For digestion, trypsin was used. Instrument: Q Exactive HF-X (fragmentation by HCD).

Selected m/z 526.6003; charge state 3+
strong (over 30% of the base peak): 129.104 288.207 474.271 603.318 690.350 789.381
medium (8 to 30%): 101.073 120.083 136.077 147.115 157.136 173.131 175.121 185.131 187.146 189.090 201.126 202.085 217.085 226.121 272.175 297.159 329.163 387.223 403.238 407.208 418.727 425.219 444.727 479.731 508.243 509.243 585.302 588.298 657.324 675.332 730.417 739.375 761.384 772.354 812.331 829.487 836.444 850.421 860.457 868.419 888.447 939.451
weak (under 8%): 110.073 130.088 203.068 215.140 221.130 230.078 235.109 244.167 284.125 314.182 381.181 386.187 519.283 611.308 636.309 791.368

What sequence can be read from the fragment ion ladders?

The uncharged mass of the precursor at m/z 526.6003 (3+) is 1576.779 Da.

y series from the C-terminal end, starting value H2O + H+ (19.018):
y1 175.121: +156.103 = R
y2 288.207: +113.086 = L/I
y3 403.238: +115.031 = D
y4 474.271: +71.033 = A
y5 603.318: +129.047 = E
y6 690.350: +87.032 = S
From the final y ion to the whole peptide (MH+): 887.44 = an unresolved gap

From the N-terminus, the b series, with one proton (1.007) as its origin:
b? 387.223: +386.216 = an unresolved gap
b? 588.298: +201.075 = a gap that may be N + S (this step gives no order)
b? 675.332: +87.034 = S
b? 789.381: +114.049 = N
b? 888.447: +99.066 = V

So far the sequence reads [386.216][201.075]SNVSEADLR, with masses in place of the unread parts. L = Leu or Ile.

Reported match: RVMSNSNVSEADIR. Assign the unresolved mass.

Gap 386.216 -> RVM (386.210)
Gap 201.075 -> SN (201.075)
The peptide's calculated mass is 1576.763 Da.

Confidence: 99%
Peak annotations:
mz,ion
120.083,b2-NH3^2
175.121,y1
189.090,internal SE-CO
202.085,internal SN
217.085,internal SE
288.207,y2
329.163,b6-H2O^2
386.187,b7-H2O^2
387.223,b3
403.238,y3
444.727,b8^2
474.271,y4
479.731,b9-NH3^2
585.302,y5-H2O
588.298,b5
603.318,y5
657.324,b6-H2O
675.332,b6
690.350,y6
761.384,a7
772.354,b7-NH3
789.381,b7
860.457,a8
888.447,b8